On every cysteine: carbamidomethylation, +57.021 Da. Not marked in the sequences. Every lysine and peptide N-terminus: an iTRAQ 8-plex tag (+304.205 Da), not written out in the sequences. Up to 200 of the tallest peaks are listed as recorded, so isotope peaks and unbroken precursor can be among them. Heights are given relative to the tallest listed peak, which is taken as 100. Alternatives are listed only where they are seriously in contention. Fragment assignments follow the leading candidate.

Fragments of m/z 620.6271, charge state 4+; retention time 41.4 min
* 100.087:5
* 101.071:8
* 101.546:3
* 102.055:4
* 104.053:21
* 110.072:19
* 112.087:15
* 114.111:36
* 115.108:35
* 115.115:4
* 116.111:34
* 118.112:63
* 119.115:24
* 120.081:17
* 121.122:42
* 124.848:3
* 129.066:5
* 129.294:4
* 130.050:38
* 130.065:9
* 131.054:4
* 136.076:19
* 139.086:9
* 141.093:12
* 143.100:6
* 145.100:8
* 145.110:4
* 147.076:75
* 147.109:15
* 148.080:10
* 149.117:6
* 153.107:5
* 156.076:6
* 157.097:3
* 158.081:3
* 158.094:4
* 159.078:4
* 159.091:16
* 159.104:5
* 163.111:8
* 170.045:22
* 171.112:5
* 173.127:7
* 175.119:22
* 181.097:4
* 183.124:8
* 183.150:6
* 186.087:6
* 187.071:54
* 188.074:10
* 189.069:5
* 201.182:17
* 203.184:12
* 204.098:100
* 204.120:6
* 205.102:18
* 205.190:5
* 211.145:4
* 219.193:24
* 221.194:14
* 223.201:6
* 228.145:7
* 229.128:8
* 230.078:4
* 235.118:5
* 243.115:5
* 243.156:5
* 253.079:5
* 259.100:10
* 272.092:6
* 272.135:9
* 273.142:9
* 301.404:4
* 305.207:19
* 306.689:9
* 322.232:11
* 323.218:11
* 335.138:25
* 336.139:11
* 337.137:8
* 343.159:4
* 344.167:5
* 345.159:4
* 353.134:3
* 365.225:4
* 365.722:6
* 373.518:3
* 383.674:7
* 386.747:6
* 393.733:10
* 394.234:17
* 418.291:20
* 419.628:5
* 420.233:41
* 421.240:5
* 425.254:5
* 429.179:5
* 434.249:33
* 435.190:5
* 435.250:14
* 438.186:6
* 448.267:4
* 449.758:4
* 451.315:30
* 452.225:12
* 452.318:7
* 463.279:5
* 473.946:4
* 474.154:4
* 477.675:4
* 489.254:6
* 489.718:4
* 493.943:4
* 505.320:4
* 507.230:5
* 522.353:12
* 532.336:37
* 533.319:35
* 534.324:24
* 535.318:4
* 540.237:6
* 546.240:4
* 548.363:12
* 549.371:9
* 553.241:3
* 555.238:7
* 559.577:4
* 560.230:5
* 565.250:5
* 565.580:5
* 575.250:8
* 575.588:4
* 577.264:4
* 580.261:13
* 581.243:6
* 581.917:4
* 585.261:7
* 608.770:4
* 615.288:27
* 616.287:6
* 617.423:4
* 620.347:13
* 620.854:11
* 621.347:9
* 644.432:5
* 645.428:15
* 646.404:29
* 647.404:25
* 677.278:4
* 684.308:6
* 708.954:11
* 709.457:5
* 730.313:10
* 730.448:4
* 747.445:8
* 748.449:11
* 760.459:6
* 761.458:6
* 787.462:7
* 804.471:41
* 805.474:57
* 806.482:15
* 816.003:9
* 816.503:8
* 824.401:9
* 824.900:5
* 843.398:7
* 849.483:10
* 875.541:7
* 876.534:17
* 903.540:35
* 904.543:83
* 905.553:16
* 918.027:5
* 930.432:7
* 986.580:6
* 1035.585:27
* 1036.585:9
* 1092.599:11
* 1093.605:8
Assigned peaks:
- 102.055: E immonium
- 114.111: tag reporter
- 115.108: tag reporter
- 115.115: tag reporter
- 116.111: tag reporter
- 118.112: tag reporter
- 119.115: tag reporter
- 121.122: tag reporter
- 418.291: b1
- 425.254: y5²⁺
- 451.315: y1
- 452.318: y1 13C
- 505.320: y2-NH3
- 522.353: y2
- 532.336: b2
- 617.423: a3
- 644.432: b6²⁺
- 645.428: b3
- 708.954: b7²⁺
- 709.457: b7²⁺ 13C
- 804.471: y9-NH3²⁺
- 816.003: b9²⁺
- 816.503: b9²⁺ 13C
- 849.483: y5
- 918.027: y11²⁺
Peptide: LNIPIKEVDPTEAK, 90%
Share of listed intensity explained: 21%
Bonds covered: 8 of 13

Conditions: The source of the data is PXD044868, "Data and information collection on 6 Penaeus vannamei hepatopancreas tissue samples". Derived from Penaeus vannamei. The sample: material: hepatopancreas; treatment: white spot syndrome virus infection; time: 12 h post infection. Peptides were generated by digestion with trypsin. For these measurements the instrument was Q Exactive HF.